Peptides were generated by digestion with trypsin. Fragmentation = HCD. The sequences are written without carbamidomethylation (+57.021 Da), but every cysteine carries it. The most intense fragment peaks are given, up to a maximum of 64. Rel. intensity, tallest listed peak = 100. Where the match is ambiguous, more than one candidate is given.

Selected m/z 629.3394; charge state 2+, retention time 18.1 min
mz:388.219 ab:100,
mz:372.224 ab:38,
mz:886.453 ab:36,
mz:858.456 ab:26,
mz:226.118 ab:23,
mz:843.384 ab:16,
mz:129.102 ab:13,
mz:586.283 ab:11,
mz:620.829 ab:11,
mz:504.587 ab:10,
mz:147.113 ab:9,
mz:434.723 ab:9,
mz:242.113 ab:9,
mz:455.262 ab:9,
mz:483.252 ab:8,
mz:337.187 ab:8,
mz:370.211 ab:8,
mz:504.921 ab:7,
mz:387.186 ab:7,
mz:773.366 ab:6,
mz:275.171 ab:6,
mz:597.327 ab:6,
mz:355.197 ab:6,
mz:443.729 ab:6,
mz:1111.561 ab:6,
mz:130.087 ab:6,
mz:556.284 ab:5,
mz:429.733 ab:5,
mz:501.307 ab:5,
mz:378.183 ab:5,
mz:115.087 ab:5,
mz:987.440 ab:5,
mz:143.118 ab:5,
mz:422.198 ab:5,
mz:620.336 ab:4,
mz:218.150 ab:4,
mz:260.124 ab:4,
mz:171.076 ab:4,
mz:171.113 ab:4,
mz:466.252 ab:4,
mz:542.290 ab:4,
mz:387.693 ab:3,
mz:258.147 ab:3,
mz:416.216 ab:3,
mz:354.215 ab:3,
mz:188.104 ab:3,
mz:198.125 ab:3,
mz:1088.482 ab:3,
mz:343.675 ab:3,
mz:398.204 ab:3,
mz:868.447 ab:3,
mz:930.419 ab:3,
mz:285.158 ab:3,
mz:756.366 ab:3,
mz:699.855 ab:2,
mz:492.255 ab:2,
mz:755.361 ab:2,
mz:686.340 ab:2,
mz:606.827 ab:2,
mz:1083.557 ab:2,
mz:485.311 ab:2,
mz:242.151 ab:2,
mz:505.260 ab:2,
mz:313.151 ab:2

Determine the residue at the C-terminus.
Lysine, i.e. K.

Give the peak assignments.
129.102 (y(1)-18), 130.087 (y(1)-17), 147.113 (y(1)), 258.147 (y(2)-17), 275.171 (y(2)), 343.675 (b(6)(2+)), 354.215 (y(3)-18), 355.197 (y(3)-17), 372.224 (y(3)), 378.183 (b(7)-18(2+)), 387.186 (b(7)(2+)), 434.723 (b(8)-18(2+)), 443.729 (b(8)(2+)), 466.252 (b(4)), 483.252 (b(9)-18(2+)), 485.311 (y(4)), 492.255 (b(9)(2+)), 556.284 (b(10)(2+)), 620.336 (p-18(2+)), 620.829 (p-17(2+)), 686.340 (b(6)), 755.361 (b(7)-18), 773.366 (b(7)), 858.456 (a(8)), 868.447 (b(8)-18), 886.453 (b(8)), 1083.557 (y(10)-18), 1111.561 (b(10))

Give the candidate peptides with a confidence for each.
1. RTAHYGSLPQK (99%)

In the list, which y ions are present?
y1, y2, y3 and y4.

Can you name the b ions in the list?
b4, b6, b7, b8, b9 and b10.

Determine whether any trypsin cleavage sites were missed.
missed=1; after R1.